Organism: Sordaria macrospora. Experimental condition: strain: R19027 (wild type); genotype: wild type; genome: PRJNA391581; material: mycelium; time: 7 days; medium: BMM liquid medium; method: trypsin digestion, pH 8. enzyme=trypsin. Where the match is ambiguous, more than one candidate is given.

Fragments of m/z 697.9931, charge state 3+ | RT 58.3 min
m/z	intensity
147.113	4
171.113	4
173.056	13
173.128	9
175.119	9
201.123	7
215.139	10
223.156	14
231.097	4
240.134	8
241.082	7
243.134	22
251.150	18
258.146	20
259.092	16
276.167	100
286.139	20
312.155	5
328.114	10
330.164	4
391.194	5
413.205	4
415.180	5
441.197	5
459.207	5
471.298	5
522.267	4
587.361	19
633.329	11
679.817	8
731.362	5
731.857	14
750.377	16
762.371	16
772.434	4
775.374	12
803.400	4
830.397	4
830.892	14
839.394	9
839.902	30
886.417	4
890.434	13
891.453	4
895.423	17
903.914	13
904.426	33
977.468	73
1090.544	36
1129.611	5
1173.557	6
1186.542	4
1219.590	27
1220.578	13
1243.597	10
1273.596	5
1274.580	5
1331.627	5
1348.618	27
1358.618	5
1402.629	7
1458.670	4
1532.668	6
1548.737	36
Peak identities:
y1: 175.119
y2: 276.167
y3: 391.194
y5: 633.329
y6: 762.371
y7: 890.434
y8: 977.468
y9: 1090.544
y10: 1219.590
y11: 1348.618
y12++: 731.362
y13: 1548.737
y14++: 839.394
y15++: 903.914
b2: 173.056
b3: 286.139
b4: 415.180
y11-NH3: 1331.627
y14-H2O++: 830.397
y14-NH3++: 830.892
y15-NH3++: 895.423
a3: 258.146
GL internal: 171.113
SL-CO internal: 173.128
SL internal: 201.123
LE-CO internal: 215.139
EE-CO internal: 231.097
EE-H2O internal: 241.082
LE internal: 243.134
EE internal: 259.092
ESL-H2O internal: 312.155
ESL internal: 330.164
LEES internal: 459.207
Assignment: DGLEESLEELSQENKDTR
Match probability: 0.99
Mods: none | Elemental formula: C84H138N24O38 | Monoisotopic mass: 2090.9604 Da | Precursor mass error: -1.4 ppm | Explained intensity: 66% | Bonds covered: 15 of 17 | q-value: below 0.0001 | Protein: Uncharacterized protein (SMACR_04104, A0A8S8ZM14) | Protein positions: 307-324 | Taxon: Sordaria macrospora | Neutral mass: 2090.957 Da | Stretches of unproven order: D1-G2, N14-K15